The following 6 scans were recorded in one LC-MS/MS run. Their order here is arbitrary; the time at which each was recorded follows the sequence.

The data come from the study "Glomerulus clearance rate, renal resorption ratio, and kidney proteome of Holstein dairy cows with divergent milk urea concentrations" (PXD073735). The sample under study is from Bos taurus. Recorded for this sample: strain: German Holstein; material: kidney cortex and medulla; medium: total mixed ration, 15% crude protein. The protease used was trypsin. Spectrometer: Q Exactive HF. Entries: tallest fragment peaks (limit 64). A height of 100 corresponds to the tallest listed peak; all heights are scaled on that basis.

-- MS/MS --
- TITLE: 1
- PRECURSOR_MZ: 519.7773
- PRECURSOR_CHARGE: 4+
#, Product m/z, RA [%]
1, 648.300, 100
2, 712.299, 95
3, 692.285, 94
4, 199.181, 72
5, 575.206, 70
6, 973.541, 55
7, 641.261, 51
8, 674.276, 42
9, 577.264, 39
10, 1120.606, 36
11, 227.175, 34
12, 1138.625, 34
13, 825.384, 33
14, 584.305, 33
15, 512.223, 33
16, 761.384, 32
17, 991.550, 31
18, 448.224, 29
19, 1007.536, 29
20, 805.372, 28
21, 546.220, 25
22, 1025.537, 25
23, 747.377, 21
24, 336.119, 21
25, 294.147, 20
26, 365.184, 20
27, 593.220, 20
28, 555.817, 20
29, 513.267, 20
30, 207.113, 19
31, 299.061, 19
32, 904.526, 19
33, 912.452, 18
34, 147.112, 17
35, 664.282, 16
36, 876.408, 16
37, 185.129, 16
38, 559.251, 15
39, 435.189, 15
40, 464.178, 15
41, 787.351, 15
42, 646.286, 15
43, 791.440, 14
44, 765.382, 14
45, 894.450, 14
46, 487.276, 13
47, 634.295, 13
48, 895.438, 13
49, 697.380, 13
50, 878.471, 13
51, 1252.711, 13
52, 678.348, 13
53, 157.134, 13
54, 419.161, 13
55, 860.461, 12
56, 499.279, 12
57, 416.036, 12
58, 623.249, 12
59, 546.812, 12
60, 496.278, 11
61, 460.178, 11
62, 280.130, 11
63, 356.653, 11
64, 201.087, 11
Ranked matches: {"LLIEHQGISFLLAEM(+15.99)AM(+15.99)K": "confident"}
Peaks accounted for:
* 648.300 = y6-CH4SO
* 712.299 = y6
* 199.181 = a2
* 973.541 = b9-H2O
* 641.261 = y5
* 577.264 = y5-CH4SO
* 1120.606 = b10-H2O
* 227.175 = b2
* 1138.625 = b10
* 825.384 = y7
* 512.223 = y4
* 761.384 = y7-CH4SO
* 991.550 = b9
* 448.224 = y4-CH4SO
* 294.147 = y2
* 365.184 = y3
* 904.526 = b8
* 147.112 = y1
* 791.440 = b7
* 487.276 = b9-H2O++
* 419.161 = int AEM(+15.99)A
* 623.249 = y5-H2O
* 496.278 = b9++
* 356.653 = y6++
Elution time: 81.9 minutes

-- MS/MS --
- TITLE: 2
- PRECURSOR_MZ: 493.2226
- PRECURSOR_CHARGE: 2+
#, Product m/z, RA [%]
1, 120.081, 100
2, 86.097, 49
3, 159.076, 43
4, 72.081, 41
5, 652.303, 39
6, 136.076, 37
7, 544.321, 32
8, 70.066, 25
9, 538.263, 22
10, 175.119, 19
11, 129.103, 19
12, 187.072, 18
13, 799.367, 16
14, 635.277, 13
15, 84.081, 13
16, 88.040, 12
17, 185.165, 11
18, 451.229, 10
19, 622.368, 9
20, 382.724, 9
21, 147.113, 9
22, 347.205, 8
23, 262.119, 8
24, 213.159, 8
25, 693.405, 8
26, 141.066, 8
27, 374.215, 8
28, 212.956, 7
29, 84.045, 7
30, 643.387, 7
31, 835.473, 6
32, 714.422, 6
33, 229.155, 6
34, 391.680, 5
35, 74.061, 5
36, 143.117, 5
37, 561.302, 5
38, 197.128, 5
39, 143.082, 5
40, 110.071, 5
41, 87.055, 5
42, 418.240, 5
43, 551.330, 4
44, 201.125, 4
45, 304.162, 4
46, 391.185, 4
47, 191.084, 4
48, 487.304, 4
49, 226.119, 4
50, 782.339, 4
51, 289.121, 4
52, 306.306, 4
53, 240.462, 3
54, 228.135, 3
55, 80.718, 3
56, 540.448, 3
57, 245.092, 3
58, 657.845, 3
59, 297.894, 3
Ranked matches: {"DAFNSFER": "confident"}
Peaks accounted for:
* 120.081 = Imm-F
* 159.076 = a2
* 652.303 = y5
* 538.263 = y4
* 175.119 = y1
* 187.072 = b2
* 799.367 = y6
* 635.277 = y5-NH3
* 88.040 = a1
* 451.229 = y3
* 262.119 = int FN
* 84.045 = Imm-E-H2O
* 391.680 = y6-NH3++
* 87.055 = Imm-N
* 304.162 = y2
* 391.185 = y6-H2O++
* 782.339 = y6-NH3
Probable co-eluting peptide: TRPPVAAAAVGLAQR (3+, m/z 493.29): y3 374.215, y5 544.321, b5 551.330, b6 622.368, y6 643.387, b7 693.405, y7 714.422, b9 835.473
Elution time: 43.9 minutes

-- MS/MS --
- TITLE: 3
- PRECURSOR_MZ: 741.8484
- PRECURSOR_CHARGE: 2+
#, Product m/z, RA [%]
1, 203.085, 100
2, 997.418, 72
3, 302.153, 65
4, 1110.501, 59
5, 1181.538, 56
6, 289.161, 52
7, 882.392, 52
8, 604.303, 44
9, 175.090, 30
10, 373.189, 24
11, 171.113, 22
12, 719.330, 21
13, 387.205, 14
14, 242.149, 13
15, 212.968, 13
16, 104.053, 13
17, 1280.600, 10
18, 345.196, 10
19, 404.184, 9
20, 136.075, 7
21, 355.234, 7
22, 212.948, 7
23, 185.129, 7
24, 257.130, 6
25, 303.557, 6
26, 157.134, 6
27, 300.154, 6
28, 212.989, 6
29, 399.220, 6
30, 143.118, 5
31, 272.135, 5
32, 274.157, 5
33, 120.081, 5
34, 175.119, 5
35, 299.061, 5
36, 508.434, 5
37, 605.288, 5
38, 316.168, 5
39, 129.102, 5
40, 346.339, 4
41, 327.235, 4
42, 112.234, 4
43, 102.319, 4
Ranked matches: {"MAVALDYDSIDNR": "confident"}
Peaks accounted for:
* 203.085 = b2
* 997.418 = y8
* 302.153 = b3
* 1110.501 = y9
* 1181.538 = y10
* 289.161 = y2
* 882.392 = y7
* 604.303 = y5
* 175.090 = a2
* 373.189 = b4
* 171.113 = int AV
* 719.330 = y6
* 242.149 = int AVA
* 104.053 = Imm-M
* 1280.600 = y11
* 345.196 = a4
* 404.184 = y3
* 136.075 = Imm-Y
* 355.234 = int AVAL
* 185.129 = int AL
* 157.134 = int AL-CO
* 300.154 = int ALD
* 399.220 = int VALD
* 143.118 = int AV-CO
* 272.135 = y2-NH3
* 274.157 = a3
* 175.119 = y1
Elution time: 59.4 minutes

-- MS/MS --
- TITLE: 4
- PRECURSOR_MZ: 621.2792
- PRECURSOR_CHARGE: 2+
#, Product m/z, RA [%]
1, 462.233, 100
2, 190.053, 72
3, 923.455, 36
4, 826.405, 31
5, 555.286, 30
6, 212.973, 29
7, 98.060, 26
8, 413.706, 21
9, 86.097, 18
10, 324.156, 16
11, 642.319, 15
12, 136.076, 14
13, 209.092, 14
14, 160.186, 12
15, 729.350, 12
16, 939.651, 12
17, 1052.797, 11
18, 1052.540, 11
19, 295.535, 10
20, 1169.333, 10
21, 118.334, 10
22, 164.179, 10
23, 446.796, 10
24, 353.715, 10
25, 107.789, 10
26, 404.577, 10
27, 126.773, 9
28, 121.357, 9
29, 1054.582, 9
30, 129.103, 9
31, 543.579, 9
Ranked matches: {"(+42.01)-M(+15.99)EPPSSPGPER": "confident"}
Peaks accounted for:
* 462.233 = y9++
* 190.053 = b1
* 923.455 = y9
* 826.405 = y8
* 555.286 = y5
* 413.706 = y8++
* 324.156 = int EPP
* 642.319 = y6
* 729.350 = y7
Elution time: 27.1 minutes

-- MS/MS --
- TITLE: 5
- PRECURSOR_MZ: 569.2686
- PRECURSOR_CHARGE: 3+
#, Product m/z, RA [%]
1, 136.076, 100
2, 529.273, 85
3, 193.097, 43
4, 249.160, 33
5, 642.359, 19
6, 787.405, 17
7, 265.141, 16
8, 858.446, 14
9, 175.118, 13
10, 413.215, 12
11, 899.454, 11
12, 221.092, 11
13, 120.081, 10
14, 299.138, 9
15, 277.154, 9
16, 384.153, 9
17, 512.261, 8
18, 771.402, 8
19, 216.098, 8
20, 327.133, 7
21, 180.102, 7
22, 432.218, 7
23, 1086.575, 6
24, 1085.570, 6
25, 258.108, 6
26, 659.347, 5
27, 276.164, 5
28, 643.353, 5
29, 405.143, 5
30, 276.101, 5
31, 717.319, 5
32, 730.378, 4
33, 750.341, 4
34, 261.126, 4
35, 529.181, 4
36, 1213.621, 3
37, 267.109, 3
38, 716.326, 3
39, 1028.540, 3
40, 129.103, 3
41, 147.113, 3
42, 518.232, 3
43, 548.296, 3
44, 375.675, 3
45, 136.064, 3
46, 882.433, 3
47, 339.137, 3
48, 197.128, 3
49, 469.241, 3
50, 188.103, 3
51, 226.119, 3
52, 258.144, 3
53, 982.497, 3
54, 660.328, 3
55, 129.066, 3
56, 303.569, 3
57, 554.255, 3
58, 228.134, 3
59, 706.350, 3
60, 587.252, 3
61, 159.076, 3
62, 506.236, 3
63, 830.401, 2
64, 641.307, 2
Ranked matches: {"GYYYLM(+15.99)QELPQER": "confident"}
Peaks accounted for:
* 136.076 = Imm-Y
* 529.273 = y4
* 193.097 = a2
* 642.359 = y5
* 265.141 = y4++
* 175.118 = y1
* 899.454 = y7
* 221.092 = b2
* 299.138 = int YY-CO
* 384.153 = b3
* 771.402 = y6
* 327.133 = int YY
* 432.218 = y3
* 258.108 = int QE
* 405.143 = int M(+15.99)QE
* 276.101 = int M(+15.99)Q
* 261.126 = int LM(+15.99)
* 882.433 = y7-NH3
* 226.119 = int PQ
* 982.497 = y8-CH4SO
* 587.252 = int YYLM(+15.99)
Probable co-eluting peptide: YLNTGAGGLAGAFVHEK (3+, m/z 568.96): y1 147.113, b2 277.154, y3 413.215, y5 659.347, y7 787.405, y8 858.446, y11 1085.570
Elution time: 56.0 minutes

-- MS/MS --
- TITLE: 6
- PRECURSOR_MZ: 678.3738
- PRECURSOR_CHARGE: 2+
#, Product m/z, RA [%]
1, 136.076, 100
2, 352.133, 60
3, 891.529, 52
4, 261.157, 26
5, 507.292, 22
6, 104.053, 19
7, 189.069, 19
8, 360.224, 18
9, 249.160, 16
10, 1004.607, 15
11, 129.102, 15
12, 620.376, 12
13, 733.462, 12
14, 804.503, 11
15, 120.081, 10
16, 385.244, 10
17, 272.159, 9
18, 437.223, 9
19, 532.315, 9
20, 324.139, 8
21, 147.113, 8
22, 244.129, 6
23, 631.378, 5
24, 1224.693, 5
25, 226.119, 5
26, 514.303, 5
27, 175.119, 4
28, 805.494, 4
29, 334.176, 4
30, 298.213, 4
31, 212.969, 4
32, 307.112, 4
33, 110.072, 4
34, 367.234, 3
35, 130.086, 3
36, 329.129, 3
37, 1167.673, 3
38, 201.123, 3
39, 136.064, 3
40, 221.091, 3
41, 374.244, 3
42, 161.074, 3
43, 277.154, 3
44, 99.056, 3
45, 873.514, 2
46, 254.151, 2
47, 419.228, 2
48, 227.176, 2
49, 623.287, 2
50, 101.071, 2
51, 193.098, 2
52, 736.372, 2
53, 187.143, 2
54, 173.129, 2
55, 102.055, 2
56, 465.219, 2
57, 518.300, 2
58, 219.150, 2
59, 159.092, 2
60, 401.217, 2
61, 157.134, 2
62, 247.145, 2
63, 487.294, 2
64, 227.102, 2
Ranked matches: {"MGYISALLFVNK": "confident"}
Peaks accounted for:
* 136.076 = Imm-Y
* 352.133 = b3
* 891.529 = y8
* 261.157 = y2
* 507.292 = y4
* 104.053 = Imm-M
* 189.069 = b2
* 360.224 = y3
* 249.160 = int YI-CO
* 1004.607 = y9
* 129.102 = y1-H2O
* 620.376 = y5
* 733.462 = y6
* 804.503 = y7
* 120.081 = Imm-F
* 385.244 = int ISAL
* 272.159 = int ISA
* 437.223 = a4
* 324.139 = a3
* 147.113 = y1
* 244.129 = y2-NH3
* 1224.693 = y11
* 334.176 = int GYI
* 298.213 = int ALL
* 367.234 = y6++
* 130.086 = y1-NH3
* 1167.673 = y10
* 201.123 = int IS
* 221.091 = int GY
* 374.244 = int LLF
* 161.074 = a2
* 277.154 = int YI
* 873.514 = y8-H2O
* 254.151 = int ISA-H2O
* 227.176 = int LL
* 623.287 = b6
* 193.098 = int GY-CO
* 736.372 = b7
* 173.129 = int IS-CO
* 465.219 = b4
* 219.150 = int FV-CO
* 247.145 = int FV
Elution time: 82.3 minutes